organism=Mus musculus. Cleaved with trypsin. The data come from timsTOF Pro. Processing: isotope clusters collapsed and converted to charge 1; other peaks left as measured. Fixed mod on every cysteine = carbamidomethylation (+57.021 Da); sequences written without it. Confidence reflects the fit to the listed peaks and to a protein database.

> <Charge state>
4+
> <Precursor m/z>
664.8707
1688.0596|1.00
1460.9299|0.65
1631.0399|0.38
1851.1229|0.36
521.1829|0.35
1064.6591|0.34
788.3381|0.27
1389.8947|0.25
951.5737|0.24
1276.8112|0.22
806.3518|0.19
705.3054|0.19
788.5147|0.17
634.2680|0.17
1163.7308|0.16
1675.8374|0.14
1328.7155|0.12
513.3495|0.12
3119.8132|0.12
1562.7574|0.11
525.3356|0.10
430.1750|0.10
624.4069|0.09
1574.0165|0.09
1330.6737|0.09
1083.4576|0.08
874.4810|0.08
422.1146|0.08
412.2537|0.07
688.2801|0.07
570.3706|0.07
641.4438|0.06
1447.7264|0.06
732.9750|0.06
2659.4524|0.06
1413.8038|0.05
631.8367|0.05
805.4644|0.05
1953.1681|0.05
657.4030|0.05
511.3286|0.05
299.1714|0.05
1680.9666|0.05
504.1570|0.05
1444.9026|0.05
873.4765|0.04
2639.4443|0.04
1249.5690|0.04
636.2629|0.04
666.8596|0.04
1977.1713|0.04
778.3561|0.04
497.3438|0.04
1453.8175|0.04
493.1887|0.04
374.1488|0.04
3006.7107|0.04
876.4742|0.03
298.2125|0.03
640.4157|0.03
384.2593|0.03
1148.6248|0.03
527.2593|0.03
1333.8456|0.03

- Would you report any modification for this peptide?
  Yes, modified as follows: oxidation on M1.

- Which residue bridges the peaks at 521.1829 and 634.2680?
  The match is leucine or isoleucine (L/I): gap 113.0851, residue mass 113.0841.

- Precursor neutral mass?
  Neutral mass: 2655.454 Da; formula: (m/z − 1.00728) × 4.

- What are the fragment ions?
  internal-IAL at 298.2125; internal-GGIA at 299.1714; internal-NCV at 374.1488; b3 at 422.1146; a4 at 493.1887; b4-NH3 at 504.1570; y4 at 513.3495; b4 at 521.1829; b5 at 634.2680; y5 at 641.4438; b6-NH3 at 688.2801; b6 at 705.3054; a7 at 778.3561; b7-H2O at 788.3381; y6 at 788.5147; b7 at 806.3518; y7 at 951.5737; y8 at 1064.6591; b10 at 1083.4576; y9 at 1163.7308; b12-H2O at 1249.5690; y10 at 1276.8112; y11 at 1389.8947; y12 at 1460.9299; y13 at 1574.0165; y14 at 1631.0399; y15 at 1688.0596; y16 at 1851.1229

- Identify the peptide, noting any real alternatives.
  M[+15.9949]NCVLATYGGIALLVLYFKLRPK
Estimated probability: 99%

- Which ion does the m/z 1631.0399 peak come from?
  m/z: 1631.0399 | Ion: y14 | Description: the last 14 residues (GIALLVLYFKLRPK), charge 1+